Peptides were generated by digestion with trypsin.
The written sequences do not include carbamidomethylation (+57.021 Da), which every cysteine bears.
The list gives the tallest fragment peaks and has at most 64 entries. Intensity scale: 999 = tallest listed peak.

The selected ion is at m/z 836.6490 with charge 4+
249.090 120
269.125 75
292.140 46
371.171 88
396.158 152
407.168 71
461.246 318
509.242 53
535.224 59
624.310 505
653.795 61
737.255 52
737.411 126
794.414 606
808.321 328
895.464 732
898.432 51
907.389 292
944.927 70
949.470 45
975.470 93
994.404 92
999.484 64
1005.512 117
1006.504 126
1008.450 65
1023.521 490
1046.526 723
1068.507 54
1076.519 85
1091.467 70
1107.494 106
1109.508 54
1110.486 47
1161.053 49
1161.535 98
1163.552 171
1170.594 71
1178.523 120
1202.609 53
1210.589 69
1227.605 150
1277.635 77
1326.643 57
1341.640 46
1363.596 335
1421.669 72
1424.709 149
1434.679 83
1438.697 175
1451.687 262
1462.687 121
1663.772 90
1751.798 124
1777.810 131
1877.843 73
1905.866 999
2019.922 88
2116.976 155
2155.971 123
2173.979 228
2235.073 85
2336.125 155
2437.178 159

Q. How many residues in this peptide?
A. Number of residues: 32.

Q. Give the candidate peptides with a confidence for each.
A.
  GPHDGASDAVTTVSRPDNQPNGFQTGLYGTQR - 99%

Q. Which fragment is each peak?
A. 461.25 y4; 624.31 y5; 794.41 y7; 895.46 y8; 1023.52 y9; 1170.59 y10; 1227.61 y11; 1341.64 y12; 1438.70 y13; 898.43 y16^2; 1068.51 y19^2; 2235.07 y20; 2336.13 y21; 2437.18 y22; 292.14 b3; 407.17 b4; 535.22 b6; 808.32 b9; 907.39 b10; 1451.69 b15; 1663.77 b17; 1777.81 b18; 1905.87 b19; 2116.98 b21; 2173.98 b22; 1005.51 y9-H2O; 1006.50 y9-NH3; 1210.59 y11-NH3; 1421.67 y13-NH3; 1091.47 b12-H2O; 944.93 b19-NH3^2; 2155.97 b22-H2O; 269.13 int(PNG)
Further peaks fit a co-eluting peptide: SVEM(+15.99)HHEQLAQGVPGDNVGFNVK (3+, m/z 836.74): 949.47 y9; 994.40 b8; 1046.53 y10; 1107.49 b9; 1178.52 b10; 1202.61 y12; 1363.60 b12